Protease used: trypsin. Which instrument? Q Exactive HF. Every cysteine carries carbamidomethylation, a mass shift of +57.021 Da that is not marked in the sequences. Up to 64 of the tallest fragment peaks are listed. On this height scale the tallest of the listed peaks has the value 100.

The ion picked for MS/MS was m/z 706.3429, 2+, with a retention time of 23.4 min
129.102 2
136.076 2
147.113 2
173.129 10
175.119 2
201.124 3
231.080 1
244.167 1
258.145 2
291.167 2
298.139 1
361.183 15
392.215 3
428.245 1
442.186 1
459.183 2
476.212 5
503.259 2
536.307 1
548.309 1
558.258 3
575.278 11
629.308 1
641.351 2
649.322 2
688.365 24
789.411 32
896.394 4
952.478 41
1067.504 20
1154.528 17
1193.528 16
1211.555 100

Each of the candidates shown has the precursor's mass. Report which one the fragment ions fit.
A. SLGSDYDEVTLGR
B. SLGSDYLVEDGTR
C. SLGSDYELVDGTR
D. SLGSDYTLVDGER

Option D: SLGSDYTLVDGER. Counting the matched b and y ions gives 8 for A, 8 for B, 8 for C and 12 for D.

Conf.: 0.90
Matched peaks:
1211.555	y11
952.478	y8
789.411	y7
688.365	y6
1067.504	y9
1154.528	y10
361.183	y3
575.278	y5
173.129	a2
476.212	y4
201.124	b2
558.258	y5-NH3
175.119	y1
459.183	y4-NH3
258.145	b3
136.076	immonium Y